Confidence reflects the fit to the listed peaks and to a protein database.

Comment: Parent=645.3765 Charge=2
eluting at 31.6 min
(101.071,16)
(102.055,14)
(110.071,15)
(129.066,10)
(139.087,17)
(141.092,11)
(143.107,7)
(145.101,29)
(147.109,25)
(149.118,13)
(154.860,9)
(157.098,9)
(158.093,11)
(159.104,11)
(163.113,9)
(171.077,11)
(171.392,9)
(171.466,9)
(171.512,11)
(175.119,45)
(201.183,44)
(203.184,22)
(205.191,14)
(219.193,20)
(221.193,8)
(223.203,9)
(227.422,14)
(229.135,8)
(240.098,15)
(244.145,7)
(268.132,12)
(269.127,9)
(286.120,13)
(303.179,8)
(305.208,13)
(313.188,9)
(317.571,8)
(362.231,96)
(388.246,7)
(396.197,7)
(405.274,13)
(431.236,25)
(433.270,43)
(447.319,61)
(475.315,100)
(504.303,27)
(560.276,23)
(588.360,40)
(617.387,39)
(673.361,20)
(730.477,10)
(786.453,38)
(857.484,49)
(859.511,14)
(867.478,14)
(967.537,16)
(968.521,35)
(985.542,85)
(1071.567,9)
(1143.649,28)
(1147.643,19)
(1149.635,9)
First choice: [iTRAQ8plex]-QALLEQQR (prob. 0.99)
Molecular formula: C48[13C]7H96N17[15N]O17
Precursor mass error: -1.7 ppm
Intensity explained: 29%
Cleavages seen: 7 of 7
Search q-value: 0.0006
Precursor neutral mass: 1288.738 Da
Residues the ladder does not order: none
Peak annotations: 857.484 y(7); 175.119 y(1); 433.270 b(1); 617.387 b(3); 786.453 y(6); 504.303 b(2); 431.236 y(3); 560.276 y(4); 673.361 y(5); 101.071 Imm-Q; 859.511 b(5); 102.055 Imm-E; 405.274 a(1); 158.093 y(1)-NH3; 730.477 b(4); 303.179 y(2)

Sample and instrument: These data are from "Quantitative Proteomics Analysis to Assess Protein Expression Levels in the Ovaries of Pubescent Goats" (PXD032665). The sample material stems from Capra hircus. Sample conditions: strain: Anhui white goat; material: ovary; itraq mix: prepubertal and pubertal ovaries. The enzyme used for digestion was trypsin. Instrument | Q Exactive HF.